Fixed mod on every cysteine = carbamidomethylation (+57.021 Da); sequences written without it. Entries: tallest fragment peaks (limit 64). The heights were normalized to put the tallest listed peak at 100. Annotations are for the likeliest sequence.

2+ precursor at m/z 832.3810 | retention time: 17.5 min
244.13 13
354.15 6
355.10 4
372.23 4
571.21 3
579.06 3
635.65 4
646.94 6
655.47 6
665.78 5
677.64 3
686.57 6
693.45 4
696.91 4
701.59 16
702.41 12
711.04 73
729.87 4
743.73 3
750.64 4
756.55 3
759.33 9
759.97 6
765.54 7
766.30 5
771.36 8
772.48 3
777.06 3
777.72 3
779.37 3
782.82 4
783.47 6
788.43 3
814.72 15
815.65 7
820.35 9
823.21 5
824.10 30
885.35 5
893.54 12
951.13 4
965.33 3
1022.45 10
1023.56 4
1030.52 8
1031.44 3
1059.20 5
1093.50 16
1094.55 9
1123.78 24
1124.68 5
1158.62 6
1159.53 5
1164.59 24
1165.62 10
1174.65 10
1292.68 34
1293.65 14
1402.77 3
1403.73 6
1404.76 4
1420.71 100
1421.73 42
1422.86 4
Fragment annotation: y2 = 244.13; y3-H2O = 354.15; y3 = 372.23; y13 2+ = 701.59; b13 2+ = 711.04; b14 2+ = 759.33; b7 = 771.36; b7 isotope = 772.48; y7 = 779.37; b8 = 885.35; y8 = 893.54; b9 = 1022.45; b9 isotope = 1023.56; y9 = 1030.52; y9 isotope = 1031.44; b10 = 1093.50; b10 isotope = 1094.55; b11 = 1164.59; b11 isotope = 1165.62; b12 = 1292.68; b12 isotope = 1293.65; b13-H2O = 1402.77; b13-NH3 = 1403.73; b13-NH3 isotope = 1404.76; b13 = 1420.71; b13 isotope = 1421.73
Rank 1: VYAGNEHNHAAQQPQ
Estimated probability: 99%
Modifications: none | Calculated monoisotopic mass: 1662.7499 Da | Precursor mass error: -1.5 ppm | Cleavages seen: 10 of 14 | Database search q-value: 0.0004 | Source protein: Large ribosomal subunit protein uL13 (rplM, P0AA12) | Position in protein: 124-138 | Organism: Escherichia coli | Peptide ends: one end was not made by the enzyme | Order not fixed by the main ion series: V1-Y2, A3-E6

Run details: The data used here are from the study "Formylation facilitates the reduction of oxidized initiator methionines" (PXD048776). Taxonomy: Escherichia coli. The study asks how formylation or acetylation of initiator methionines affects their oxidation and their enzymatic reduction by methionine sulfoxide reductases. These two runs appear to be in vitro assays of a formylated MobB N-terminal substrate reduced by MsrA or by MsrB. Recorded for this sample: method: C18 nanoLC, Orbitrap Fusion Lumos, positive mode, DDA CID. Proteins were digested with trypsin. Precursor fragmentation: CID. Expect fragment mass errors of up to 0.5 m/z.